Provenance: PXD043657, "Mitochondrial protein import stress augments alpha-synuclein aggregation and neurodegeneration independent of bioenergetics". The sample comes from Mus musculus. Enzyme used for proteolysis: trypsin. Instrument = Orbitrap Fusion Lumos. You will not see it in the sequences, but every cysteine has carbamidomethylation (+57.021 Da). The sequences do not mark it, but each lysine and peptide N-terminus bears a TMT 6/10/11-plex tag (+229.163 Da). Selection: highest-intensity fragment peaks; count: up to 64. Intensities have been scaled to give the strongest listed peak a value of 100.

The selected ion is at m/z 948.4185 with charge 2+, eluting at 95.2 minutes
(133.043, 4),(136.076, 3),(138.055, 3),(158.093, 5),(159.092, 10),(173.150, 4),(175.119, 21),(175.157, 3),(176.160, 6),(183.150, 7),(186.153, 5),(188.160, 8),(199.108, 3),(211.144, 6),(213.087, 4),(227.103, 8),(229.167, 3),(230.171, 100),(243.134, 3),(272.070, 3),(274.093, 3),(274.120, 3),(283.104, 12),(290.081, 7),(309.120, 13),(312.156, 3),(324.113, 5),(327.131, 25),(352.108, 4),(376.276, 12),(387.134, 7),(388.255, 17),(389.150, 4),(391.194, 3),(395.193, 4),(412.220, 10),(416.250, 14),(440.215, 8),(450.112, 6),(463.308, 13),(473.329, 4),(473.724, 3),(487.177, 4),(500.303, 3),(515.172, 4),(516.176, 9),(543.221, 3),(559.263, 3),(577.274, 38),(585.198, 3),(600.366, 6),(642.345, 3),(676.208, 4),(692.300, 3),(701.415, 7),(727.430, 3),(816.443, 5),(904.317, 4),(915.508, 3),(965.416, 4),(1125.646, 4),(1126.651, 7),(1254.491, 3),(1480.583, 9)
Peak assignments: immonium C(cam) (133.043), y1-NH3 (158.093), immonium W (159.092), y1 (175.119), cleaved tag (230.171), internal PEC (387.134), a1 (388.255), internal CID (389.150), y3 (391.194), b1 (416.250), internal CEC (450.112), internal PECE (516.176), y4-H2O (559.263), y4 (577.274), b3 (642.345), internal PECEC (676.208), y5 (692.300), y7 (965.416), y9 (1254.491), y11 (1480.583)
Match: WPECECIDWSER
Certainty: 99%
Other possibilities: n/a
Matched intensity: 51%; Organism: Mus musculus; Measured neutral mass: 1894.822 Da; Stretches of unproven order: P2-E3, C4-E5, C6-I7, S10-E11